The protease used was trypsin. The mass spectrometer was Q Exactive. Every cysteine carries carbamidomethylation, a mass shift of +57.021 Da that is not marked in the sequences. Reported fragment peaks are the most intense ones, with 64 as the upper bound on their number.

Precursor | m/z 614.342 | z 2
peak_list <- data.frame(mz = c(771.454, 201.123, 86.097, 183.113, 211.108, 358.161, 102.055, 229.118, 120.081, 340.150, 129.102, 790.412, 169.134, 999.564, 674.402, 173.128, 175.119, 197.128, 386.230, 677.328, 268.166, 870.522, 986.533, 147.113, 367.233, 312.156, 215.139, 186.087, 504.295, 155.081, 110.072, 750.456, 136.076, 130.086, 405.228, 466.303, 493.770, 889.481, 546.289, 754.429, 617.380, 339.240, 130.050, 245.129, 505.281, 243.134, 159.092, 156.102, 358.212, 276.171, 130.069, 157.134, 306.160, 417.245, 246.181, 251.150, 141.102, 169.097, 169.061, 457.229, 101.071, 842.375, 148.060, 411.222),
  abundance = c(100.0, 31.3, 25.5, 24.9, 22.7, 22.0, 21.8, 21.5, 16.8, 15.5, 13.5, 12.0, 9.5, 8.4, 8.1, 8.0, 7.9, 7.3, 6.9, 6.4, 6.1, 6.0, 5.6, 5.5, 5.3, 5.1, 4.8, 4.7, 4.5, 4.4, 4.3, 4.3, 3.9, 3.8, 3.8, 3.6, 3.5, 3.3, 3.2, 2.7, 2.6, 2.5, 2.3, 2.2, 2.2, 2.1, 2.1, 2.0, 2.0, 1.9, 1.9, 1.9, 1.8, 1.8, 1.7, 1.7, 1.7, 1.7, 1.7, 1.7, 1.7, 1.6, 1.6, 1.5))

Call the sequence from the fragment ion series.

At charge 2+, a precursor m/z of 614.342 gives a neutral mass of 1226.669 Da.

Here is the y series, read from the C-terminus and starting from water plus a proton (19.018):
y1 175.119: +156.101 = R
y2 306.160: +131.041 = M
y3 405.228: +99.068 = V
y4 504.295: +99.067 = V
y5 617.380: +113.085 = L/I
y6 674.402: +57.022 = G
y7 771.454: +97.052 = P
y8 870.522: +99.068 = V
y9 999.564: +129.042 = E
Remaining mass between the last y ion and MH+: 228.11 = possibly D + L/I, or E + V, or M + P

In the b series, reading runs from the N-terminus and begins at a proton (1.007):
b2 229.118: +228.111 = possibly D + L/I, or E + V, or M + P
b3 358.161: +129.043 = E
b4 457.229: +99.068 = V

The steps fix [228.111]EVPGLVVMR, where a mass stands for residues that they leave open. Any L could be I.

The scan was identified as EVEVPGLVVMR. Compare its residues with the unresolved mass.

EV accounts for the 228.111 gap (calc. 228.111).
Its calculated mass is 1226.669 Da, and the precursor gives 1226.669.

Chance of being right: 0.99
Peak annotations:
86.097 → immonium L/I
102.055 → a1+
155.081 → PG internal
169.134 → VP-CO internal
175.119 → y1+
197.128 → VP internal
201.123 → a2+
211.108 → b2-H2O+
229.118 → b2+
268.166 → PGL internal
306.160 → y2+
340.150 → b3-H2O+
358.161 → b3+
367.233 → VPGL internal
386.230 → y7++
405.228 → y3+
457.229 → b4+
466.303 → PGLVV internal
504.295 → y4+
617.380 → y5+
674.402 → y6+
754.429 → y7-NH3+
771.454 → y7+
870.522 → y8+
999.564 → y9+
Looks chimeric with: LEPVIMELER/2 at m/z 614.83, with b2+ 243.134, y3+ 417.245, y4+ 546.289, y5+ 677.328, y6+ 790.412, y7+ 889.481, y8+ 986.533